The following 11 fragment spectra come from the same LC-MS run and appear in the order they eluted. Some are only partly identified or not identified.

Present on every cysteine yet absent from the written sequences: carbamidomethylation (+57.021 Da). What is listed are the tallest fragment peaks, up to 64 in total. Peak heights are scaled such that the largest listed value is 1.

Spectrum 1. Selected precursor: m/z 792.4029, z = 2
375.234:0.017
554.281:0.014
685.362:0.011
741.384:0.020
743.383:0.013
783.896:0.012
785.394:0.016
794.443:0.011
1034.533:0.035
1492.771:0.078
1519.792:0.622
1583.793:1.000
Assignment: M[+15.9949]ATAAAPGRPGPDSLR, possible
Ion assignments: 1583.793 prec | 1034.533 y10-NH3 | 741.384 y7 | 375.234 y3 | 783.896 prec-NH3++

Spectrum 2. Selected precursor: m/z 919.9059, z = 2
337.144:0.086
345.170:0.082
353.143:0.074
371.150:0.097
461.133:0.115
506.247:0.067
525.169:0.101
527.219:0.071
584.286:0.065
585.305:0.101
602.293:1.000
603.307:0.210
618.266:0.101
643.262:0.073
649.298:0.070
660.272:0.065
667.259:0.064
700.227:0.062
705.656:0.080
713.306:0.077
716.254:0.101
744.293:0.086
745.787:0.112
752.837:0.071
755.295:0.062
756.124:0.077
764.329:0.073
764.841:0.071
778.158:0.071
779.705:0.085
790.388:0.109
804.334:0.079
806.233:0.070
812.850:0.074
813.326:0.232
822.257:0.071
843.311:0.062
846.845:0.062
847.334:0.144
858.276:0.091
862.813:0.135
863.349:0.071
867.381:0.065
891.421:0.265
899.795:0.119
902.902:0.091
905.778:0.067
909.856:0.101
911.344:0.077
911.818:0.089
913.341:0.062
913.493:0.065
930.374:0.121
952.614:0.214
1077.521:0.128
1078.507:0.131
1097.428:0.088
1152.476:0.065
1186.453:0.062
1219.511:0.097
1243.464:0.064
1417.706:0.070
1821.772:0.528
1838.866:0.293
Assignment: LTCENGSWTTSPPTCK, probable
Backbone bonds with an ion: 7 of 15; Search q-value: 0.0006
Ion assignments: 602.293 y5 | 891.421 y8 | 1077.521 y9 | 930.374 b8-H2O | 790.388 y7 | 618.266 b5 | 1219.511 b11-H2O | 744.293 b7-H2O | 804.334 y14-NH3++ | 812.850 y14++ | 863.349 y15++ | 584.286 y5-H2O

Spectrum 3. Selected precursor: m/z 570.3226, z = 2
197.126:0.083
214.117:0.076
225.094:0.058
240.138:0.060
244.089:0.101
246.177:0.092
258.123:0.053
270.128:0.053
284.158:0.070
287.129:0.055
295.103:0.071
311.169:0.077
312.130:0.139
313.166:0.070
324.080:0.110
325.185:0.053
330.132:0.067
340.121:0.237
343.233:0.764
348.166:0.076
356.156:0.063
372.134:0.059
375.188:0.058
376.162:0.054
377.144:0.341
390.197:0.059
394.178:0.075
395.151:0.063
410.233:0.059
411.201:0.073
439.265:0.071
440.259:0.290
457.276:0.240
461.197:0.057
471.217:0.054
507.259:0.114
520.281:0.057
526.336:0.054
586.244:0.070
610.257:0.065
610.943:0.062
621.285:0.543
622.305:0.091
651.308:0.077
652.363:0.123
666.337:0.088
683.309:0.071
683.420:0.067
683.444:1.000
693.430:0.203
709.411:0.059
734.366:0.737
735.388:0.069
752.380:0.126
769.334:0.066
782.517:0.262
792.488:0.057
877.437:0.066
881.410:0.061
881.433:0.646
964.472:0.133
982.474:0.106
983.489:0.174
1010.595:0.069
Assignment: ENNVLLNPVK, confident
Backbone bonds with an ion: 7 of 9; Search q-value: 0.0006
Ion assignments: 683.444 y6 | 343.233 y3 | 782.517 y7 | 457.276 y4 | 340.121 b3-H2O | 244.089 b2 | 246.177 y2 | 666.337 b6-NH3 | 311.169 NPV internal | 439.265 y4-H2O | 1010.595 y9 | 877.437 b8-NH3 | 325.185 LNP internal

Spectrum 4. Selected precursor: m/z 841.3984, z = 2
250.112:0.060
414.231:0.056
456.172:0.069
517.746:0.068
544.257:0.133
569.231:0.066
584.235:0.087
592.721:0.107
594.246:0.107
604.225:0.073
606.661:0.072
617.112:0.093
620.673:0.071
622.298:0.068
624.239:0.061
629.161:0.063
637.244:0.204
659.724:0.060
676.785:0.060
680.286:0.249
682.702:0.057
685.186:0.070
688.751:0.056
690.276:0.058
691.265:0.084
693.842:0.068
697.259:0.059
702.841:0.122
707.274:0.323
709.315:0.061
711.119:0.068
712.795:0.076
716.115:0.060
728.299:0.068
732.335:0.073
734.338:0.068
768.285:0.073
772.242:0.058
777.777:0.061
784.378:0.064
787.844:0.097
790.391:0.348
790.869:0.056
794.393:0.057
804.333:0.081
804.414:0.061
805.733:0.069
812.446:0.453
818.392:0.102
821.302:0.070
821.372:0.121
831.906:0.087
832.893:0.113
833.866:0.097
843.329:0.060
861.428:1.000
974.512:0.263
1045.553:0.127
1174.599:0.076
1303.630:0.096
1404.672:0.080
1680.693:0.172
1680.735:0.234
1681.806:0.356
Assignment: NYTEEAIATDNEAIK, confident
Backbone bonds with an ion: 8 of 14; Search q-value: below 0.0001
Ion assignments: 861.428 y8 | 790.391 y7 | 974.512 y9 | 637.244 b5 | 1045.553 y10 | 702.841 y13++ | 821.372 b7 | 832.893 prec-NH3++ | 1303.630 y12 | 691.265 b6-NH3 | 804.333 b7-NH3 | 1404.672 y13 | 1174.599 y11 | 693.842 y13-H2O++ | 784.378 y14++ | 690.276 b6-H2O

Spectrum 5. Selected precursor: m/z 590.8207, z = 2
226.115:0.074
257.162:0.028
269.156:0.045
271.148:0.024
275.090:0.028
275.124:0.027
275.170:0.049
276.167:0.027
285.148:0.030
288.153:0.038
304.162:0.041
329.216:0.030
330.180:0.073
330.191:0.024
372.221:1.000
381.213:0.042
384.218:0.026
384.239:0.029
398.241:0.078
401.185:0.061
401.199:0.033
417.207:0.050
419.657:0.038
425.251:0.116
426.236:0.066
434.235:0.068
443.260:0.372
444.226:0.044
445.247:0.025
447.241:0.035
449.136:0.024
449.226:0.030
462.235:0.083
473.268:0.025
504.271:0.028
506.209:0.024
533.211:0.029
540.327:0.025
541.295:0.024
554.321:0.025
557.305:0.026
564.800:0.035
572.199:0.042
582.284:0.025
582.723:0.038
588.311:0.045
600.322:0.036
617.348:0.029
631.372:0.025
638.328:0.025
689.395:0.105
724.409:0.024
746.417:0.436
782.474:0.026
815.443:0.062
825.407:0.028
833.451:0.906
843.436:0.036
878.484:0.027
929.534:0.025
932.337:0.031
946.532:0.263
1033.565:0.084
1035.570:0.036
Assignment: FSLSGVFAPGAK, confident
Backbone bonds with an ion: 8 of 11; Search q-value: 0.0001
Ion assignments: 372.221 y4 | 833.451 y9 | 746.417 y8 | 443.260 y5 | 946.532 y10 | 689.395 y7 | 1033.565 y11 | 330.180 b3-H2O | 426.236 y5-NH3 | 815.443 y9-H2O | 417.207 b4-H2O | 275.170 y3 | 304.162 GVF internal | 288.153 SLS internal

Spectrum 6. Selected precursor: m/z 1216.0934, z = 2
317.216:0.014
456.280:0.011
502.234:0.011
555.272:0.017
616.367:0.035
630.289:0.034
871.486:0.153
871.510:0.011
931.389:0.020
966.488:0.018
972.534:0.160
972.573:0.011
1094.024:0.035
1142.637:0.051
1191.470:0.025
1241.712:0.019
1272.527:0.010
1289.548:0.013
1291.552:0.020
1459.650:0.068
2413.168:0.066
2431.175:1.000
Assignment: MIQEQGDECVVGITPSADAIIGK, probable
Backbone bonds with an ion: 10 of 22; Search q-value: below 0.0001
Ion assignments: 2431.175 prec | 972.534 y10 | 871.486 y9 | 1459.650 b13 | 1142.637 y12 | 1094.024 y21++ | 616.367 y6 | 630.289 b5 | 931.389 b8 | 1241.712 y13 | 555.272 PSADAI internal | 317.216 y3 | 1289.548 b11 | 502.234 b4 | 1272.527 b11-NH3

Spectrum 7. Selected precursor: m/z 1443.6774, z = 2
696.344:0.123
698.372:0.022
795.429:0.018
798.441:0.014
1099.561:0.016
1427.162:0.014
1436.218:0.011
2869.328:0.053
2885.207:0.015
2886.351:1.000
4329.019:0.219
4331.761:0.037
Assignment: EDINLIVSNTPEAENTGYMVPYFNR, possible
Ion assignments: 2886.351 prec | 696.344 y5 | 698.372 b6 | 795.429 y6 | 1099.561 b10

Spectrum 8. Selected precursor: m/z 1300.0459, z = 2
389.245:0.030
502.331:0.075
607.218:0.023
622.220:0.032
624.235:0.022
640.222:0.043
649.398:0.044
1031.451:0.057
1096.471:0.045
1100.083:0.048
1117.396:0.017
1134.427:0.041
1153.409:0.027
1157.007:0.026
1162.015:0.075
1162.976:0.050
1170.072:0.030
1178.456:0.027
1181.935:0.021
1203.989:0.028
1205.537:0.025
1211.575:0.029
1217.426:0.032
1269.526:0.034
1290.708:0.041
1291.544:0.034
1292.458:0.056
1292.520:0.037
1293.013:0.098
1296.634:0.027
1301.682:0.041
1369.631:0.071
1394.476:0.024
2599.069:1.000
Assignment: EFM[+15.9949]DTMLGDCSGNEDMTFLTLR, possible / EFMDTM[+15.9949]LGDCSGNEDMTFLTLR, unlikely
Ion assignments, taking the likeliest candidate: 2599.069 prec | 502.331 y4 | 649.398 y5 | 640.222 b5 | 389.245 y3

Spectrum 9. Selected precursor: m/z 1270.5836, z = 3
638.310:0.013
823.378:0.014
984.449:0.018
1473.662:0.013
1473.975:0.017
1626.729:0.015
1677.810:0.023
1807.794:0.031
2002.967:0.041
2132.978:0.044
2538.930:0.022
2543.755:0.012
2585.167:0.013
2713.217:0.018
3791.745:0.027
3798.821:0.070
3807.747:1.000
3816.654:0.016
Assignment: EHNQNFTILQCTSAYPLDPEDVNLCVIAEYQK, possible
Ion assignments: 2132.978 b18 | 2002.967 y17 | 1807.794 b15 | 1677.810 y14 | 984.449 b8 | 2713.217 y23 | 1626.729 b14-H2O | 2585.167 y22 | 638.310 y5

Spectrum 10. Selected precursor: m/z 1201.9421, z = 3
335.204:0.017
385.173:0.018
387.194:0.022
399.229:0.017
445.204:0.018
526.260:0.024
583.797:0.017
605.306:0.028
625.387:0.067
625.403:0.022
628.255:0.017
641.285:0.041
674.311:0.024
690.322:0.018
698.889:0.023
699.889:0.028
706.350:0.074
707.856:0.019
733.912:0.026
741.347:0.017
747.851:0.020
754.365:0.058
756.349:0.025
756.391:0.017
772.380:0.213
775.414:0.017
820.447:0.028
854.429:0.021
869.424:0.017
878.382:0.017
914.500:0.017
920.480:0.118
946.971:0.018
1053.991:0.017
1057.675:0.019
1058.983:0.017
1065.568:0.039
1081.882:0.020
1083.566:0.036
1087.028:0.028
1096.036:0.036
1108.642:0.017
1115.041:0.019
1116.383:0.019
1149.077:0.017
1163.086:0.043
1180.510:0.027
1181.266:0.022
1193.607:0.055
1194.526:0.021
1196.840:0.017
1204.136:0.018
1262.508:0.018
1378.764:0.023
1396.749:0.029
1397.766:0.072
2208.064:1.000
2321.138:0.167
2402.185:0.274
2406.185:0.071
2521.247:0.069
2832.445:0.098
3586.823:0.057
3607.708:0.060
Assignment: LDVGSNSVPTLTVLPPSSEELSSTTTATLTCLANK, probable
Backbone bonds with an ion: 9 of 34; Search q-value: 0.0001
Ion assignments: 2208.064 y21 | 2402.185 y23-H2O | 772.380 b8 | 2321.138 y22 | 920.480 y8 | 2832.445 y27 | 706.350 y6 | 2521.247 y24 | 625.387 PTLTVL internal | 754.365 b8-H2O | 1193.607 y11 | 1065.568 b11-H2O | 1083.566 b11 | 1096.036 y21-NH3++ | 1396.749 b14 | 605.306 y5 | 1378.764 b14-H2O | 869.424 b9

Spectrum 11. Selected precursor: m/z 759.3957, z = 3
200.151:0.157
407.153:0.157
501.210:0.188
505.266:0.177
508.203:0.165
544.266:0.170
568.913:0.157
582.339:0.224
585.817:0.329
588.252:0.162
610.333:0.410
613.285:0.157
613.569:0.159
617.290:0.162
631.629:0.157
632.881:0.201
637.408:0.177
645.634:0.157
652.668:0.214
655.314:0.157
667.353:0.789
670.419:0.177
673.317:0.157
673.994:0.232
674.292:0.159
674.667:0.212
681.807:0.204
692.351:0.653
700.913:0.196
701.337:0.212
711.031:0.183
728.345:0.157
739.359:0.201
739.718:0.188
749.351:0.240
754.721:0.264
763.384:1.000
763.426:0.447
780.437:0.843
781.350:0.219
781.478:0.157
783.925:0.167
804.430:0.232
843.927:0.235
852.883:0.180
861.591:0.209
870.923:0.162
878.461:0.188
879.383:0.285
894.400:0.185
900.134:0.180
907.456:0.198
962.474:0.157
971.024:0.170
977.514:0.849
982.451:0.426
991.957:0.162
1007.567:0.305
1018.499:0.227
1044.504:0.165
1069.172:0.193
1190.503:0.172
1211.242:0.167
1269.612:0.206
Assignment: LPWNVGLLNYETIAEETVSK, probable
Backbone bonds with an ion: 7 of 19; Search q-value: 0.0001
Ion assignments: 763.384 y7 | 977.514 y9 | 780.437 b7 | 667.353 b6 | 692.351 y6 | 763.426 b7-NH3 | 610.333 b5 | 1007.567 b9 | 582.339 a5 | 1269.612 y11 | 508.203 NYET internal | 407.153 NYE internal

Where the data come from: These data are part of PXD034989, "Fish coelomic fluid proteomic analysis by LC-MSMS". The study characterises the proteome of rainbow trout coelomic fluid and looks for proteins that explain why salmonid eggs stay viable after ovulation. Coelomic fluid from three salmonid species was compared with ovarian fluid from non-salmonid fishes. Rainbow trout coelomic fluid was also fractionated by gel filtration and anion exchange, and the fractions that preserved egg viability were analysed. Peptides were produced with trypsin as the protease. The mass spectrometer was timsTOF Pro.